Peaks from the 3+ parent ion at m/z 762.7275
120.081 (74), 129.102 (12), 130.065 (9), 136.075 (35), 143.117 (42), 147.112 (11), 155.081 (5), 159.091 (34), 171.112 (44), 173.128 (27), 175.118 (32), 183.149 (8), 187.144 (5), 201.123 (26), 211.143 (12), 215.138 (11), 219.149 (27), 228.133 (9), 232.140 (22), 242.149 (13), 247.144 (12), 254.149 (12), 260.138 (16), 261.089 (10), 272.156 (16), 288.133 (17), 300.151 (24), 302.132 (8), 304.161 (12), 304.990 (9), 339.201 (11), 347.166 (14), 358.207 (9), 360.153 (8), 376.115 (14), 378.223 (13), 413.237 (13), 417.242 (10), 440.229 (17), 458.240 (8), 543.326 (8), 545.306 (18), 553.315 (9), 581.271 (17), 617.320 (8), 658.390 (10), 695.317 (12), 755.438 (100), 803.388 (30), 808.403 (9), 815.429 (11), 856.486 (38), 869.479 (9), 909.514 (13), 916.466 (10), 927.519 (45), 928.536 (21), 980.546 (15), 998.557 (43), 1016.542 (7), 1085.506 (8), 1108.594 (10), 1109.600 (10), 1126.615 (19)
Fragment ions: 175.118 y1+, 304.161 y2+, 417.242 y3+, 545.306 y4+, 658.390 y5+, 755.438 y6+, 378.223 y6++, 856.486 y7+, 927.519 y8+, 998.557 y9+, 1126.615 y10+, 171.112 b2+, 272.156 b3+, 458.240 b4+, 909.514 y8-H2O+, 980.546 y9-H2O+, 1109.600 y10-NH3+, 254.149 b3-H2O+, 440.229 b4-H2O+, 553.315 b5-H2O+, 143.117 a2+, 183.149 internal PL-CO, 187.144 internal LT-CO, 211.143 internal PL, 215.138 internal LT, 242.149 internal LQ, 260.138 internal TW-CO, 261.089 internal ME, 288.133 internal TW, 339.201 internal PLQ, 376.115 internal MED, 159.091 immonium W
Ranked matches:
1. GLTWLMEDTLQAATPLQIER 99%
Mods: none | Molecular formula: C101H164N26O32S | Precursor mass error: -5.2 ppm | Share of listed intensity explained: 57% | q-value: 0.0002 | Source protein: 1-phosphatidylinositol 4,5-bisphosphate phosphodiesterase gamma-1 (Plcg1, Q62077) | Precursor neutral mass: 2285.161 Da | Order not shown by the fragments: G1-L2, L5-L10

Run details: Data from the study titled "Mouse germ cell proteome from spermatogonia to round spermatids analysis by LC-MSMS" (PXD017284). Taxonomy: Mus musculus. Conditions of this sample: material: male germ cells; fraction: fraction 3. Digest: trypsin. For these measurements the instrument was Q Exactive HF and fragmentation was done by HCD.